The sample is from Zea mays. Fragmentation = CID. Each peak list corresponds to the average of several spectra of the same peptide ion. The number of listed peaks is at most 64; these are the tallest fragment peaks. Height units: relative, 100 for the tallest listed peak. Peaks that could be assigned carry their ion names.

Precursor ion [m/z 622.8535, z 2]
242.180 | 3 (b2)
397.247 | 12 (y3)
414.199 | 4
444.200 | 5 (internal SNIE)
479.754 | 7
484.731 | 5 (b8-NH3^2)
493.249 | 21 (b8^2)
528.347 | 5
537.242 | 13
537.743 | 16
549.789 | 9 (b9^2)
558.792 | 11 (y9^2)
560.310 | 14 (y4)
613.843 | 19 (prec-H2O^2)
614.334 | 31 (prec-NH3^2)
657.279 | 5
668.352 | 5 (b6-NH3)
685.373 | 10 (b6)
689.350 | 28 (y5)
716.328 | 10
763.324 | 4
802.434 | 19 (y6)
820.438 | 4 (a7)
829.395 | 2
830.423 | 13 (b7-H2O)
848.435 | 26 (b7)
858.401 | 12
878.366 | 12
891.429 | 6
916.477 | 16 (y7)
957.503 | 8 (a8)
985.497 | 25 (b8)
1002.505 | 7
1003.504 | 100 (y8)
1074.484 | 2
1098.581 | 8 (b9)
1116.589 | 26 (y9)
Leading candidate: KISNIEYHLK
How sure: 0.99
Modifications: none | Bond coverage: 9 of 9